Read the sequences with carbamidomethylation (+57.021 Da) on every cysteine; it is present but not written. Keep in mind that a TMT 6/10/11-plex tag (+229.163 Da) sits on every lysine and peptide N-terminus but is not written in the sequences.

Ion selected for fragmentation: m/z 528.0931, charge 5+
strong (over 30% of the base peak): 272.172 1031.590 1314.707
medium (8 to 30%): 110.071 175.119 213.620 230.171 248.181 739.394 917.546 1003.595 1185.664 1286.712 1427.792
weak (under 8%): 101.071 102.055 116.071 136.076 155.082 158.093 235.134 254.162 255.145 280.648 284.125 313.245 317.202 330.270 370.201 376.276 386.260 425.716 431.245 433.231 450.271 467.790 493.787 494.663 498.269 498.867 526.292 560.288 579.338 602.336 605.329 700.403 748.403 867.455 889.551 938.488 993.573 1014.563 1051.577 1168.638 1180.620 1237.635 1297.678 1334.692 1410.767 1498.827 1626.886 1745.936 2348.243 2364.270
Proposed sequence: SNEKNPGELAQHKEDPR
Match probability: 99%
Other candidates: none
Error: +0.2 ppm; Intensity explained: 81%; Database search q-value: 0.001; Source protein: Supervillin (SVIL, O95425); Residues: 1688-1704; Protein's organism: Homo sapiens
Peak labels: Imm-Q (101.07), Imm-E (102.06), Imm-H (110.07), internal PG (155.08), y_1-NH3 (158.09), y_1 (175.12), tag ion (230.17), y_2-H2O (254.16), y_2-NH3 (255.15), y_2 (272.17), internal PGE (284.13), b_1 (317.20), b_2 (431.25), b_4-H2O++ (450.27), b_3 (560.29), internal KED (602.34), y_8++ (605.33), internal HKED (739.39), a_4 (889.55), b_4 (917.55), a_5 (1003.60), b_5-NH3 (1014.56), b_5 (1031.59), b_7-NH3 (1168.64), b_7 (1185.66), a_8 (1286.71), b_8-NH3 (1297.68), b_8 (1314.71), b_9-NH3 (1410.77), b_9 (1427.79), b_10 (1498.83), b_11 (1626.89), b_12-H2O (1745.94), b_15-NH3 (2348.24)

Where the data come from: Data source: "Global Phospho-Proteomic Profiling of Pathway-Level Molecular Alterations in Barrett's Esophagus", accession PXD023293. Species of origin: Homo sapiens. Recorded for this sample: material: esophageal biopsy; multiplexed: Barrett's esophagus, paired adjacent normal and non-Barrett's control biopsies. Enzyme: trypsin. Measurements were performed with Q Exactive HF-X as the instrument. Peaks come from MaxQuant's processed lists, in which most multiply charged fragments are given as 1+.